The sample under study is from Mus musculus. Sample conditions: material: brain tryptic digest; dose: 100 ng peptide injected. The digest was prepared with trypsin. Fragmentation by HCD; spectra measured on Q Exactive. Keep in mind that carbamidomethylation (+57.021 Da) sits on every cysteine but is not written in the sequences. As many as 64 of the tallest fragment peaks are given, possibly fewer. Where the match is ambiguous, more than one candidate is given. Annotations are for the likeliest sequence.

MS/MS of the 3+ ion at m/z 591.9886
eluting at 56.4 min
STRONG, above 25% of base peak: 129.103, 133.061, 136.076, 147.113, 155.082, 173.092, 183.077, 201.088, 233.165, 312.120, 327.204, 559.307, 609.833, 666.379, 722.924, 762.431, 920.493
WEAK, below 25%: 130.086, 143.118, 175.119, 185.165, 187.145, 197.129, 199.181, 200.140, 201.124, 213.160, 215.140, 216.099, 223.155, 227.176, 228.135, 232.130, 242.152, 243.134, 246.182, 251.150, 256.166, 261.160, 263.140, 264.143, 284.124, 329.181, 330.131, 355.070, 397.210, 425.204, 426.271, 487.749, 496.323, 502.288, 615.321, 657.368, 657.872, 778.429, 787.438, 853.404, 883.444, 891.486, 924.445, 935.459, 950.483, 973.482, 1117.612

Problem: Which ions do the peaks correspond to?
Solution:
- y1, 147.113
- y2, 246.182
- y4, 496.323
- y6, 762.431
- y8²⁺, 502.288
- y9, 1117.612
- y9²⁺, 559.307
- y10²⁺, 609.833
- y11²⁺, 666.379
- y12²⁺, 722.924
- y13²⁺, 787.438
- b2, 201.088
- b3, 330.131
- y1-H2O, 129.103
- y1-NH3, 130.086
- y11-H2O²⁺, 657.368
- y11-NH3²⁺, 657.872
- y13-H2O²⁺, 778.429
- b2-H2O, 183.077
- b3-H2O, 312.120
- b4-H2O, 425.204
- a2, 173.092
- IV-CO internal, 185.165
- LT-CO internal, 187.145
- LT-H2O internal, 197.129
- LL-CO internal, 199.181
- NL-CO internal, 200.140
- IV internal, 213.160
- LT internal, 215.140
- TN internal, 216.099
- HI-CO internal, 223.155
- LL internal, 227.176
- NL internal, 228.135
- LQ internal, 242.152
- EL internal, 243.134
- HI internal, 251.150
- LTN internal, 329.181

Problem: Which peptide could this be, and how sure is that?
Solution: EAELLTNLQHEHIVK 0.99

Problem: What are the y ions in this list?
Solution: y1, y2, y4, y6, y8, y9, y10, y11, y12 and y13.

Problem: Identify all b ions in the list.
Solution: b2 and b3.